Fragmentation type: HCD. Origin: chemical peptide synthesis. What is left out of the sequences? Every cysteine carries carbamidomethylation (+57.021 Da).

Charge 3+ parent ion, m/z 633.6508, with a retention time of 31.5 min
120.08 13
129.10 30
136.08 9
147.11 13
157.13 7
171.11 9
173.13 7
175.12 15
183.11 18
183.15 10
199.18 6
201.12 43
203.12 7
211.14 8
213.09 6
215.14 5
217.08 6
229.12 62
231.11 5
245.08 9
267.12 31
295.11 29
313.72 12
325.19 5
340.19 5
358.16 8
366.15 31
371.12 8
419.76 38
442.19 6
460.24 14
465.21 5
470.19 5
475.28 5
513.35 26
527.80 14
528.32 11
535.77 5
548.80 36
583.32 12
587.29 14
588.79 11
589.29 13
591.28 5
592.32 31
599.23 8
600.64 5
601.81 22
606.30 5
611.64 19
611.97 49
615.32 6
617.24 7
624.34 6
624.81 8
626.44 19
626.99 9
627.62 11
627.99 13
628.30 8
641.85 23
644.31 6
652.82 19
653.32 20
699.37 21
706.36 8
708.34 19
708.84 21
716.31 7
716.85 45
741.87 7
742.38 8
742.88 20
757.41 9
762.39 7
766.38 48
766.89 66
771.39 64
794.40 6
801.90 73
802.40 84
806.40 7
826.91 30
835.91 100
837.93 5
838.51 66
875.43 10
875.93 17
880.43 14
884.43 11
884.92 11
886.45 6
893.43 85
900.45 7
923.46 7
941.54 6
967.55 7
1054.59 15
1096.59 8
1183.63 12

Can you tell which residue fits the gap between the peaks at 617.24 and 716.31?
The residue matching the gap of 99.07 is valine (V), residue mass 99.07.

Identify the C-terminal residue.
Arginine, R.

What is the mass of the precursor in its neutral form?
That works out to 1897.931 Da: (m/z − 1.00728) × 3.

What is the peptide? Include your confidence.
  LDEGSDVESEPDLPLKR 99%

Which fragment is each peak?
y15^2+	835.91
y16^2+	893.43
y7	838.51
y14^2+	771.39
b2	229.12
a2	201.12
y7^2+	419.76
y10^2+	592.32
y15-H2O^2+	826.91
y4	513.35
y11^2+	641.85
y12^2+	699.37
y13^2+	742.88
y5	626.44
y1	175.12
y9	1054.59
y9^2+	527.80
y10	1183.63
y5^2+	313.72
y10-H2O^2+	583.32
y16-NH3^2+	884.92
y16-H2O^2+	884.43
internal LP-CO	183.15
internal DE	245.08
b3	358.16
internal LP	211.14
b6-H2O	599.23
y14-H2O^2+	762.39
y8	967.55
b6	617.24
b7	716.31
internal PD	213.09
internal ES	217.08
y8-H2O^2+	475.28

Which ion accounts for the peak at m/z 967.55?
The m/z 967.55 peak is y8, meaning the last 8 residues (EPDLPLKR), charge 1+.